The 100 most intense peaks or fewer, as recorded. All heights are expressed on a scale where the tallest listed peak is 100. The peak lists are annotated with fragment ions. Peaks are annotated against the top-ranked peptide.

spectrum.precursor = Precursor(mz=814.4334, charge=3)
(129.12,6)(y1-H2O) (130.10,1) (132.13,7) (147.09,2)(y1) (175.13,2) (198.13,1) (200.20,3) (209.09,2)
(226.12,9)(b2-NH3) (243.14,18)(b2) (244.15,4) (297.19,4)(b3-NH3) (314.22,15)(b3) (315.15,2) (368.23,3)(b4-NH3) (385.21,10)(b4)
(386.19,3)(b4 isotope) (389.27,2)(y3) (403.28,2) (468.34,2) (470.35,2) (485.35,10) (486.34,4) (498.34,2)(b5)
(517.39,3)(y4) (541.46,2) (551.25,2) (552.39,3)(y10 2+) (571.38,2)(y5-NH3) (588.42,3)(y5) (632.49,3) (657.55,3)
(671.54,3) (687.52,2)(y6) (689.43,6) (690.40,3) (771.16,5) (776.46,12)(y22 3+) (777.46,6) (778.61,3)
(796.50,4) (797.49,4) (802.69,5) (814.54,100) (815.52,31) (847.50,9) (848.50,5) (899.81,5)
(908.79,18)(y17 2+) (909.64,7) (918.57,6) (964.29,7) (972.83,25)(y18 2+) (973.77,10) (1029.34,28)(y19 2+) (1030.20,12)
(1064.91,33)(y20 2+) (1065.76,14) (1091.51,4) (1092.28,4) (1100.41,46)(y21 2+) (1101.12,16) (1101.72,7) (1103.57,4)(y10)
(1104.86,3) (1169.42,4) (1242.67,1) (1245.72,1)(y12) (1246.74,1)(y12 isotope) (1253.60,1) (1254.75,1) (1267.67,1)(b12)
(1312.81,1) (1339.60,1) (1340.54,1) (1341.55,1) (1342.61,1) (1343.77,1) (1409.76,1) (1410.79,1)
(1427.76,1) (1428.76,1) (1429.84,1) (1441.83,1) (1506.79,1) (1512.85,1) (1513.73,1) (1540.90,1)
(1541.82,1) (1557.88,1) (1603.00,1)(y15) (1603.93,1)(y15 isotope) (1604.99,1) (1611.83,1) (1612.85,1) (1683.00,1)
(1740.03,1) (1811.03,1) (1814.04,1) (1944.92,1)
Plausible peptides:
* NQAAIQGRPPYAASAEEVAKELK (prob. 0.99)
Modified residues: none; Calculated monoisotopic mass: 2440.2710 Da; Error: +3.0 ppm; Explained intensity: 42%; Bonds covered: 15 of 22; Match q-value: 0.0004; Protein: Constitutive coactivator of PPAR-gamma-like protein 1 (FAM120A, Q9NZB2); Measured neutral mass: 2440.278 Da; Order not shown by the fragments: G7-R8, P9-Y11, S14-E17, E21-L22

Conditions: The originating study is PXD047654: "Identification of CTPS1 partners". The specimen is from Homo sapiens. Sample details: strain: HEK293T; material: cells; extract: GFP-Trap immunoprecipitate, on-bead tryptic digest. Protease for the digest: trypsin. Run on Orbitrap Fusion, fragmented with HCD. Fragment tolerance: 0.5 m/z.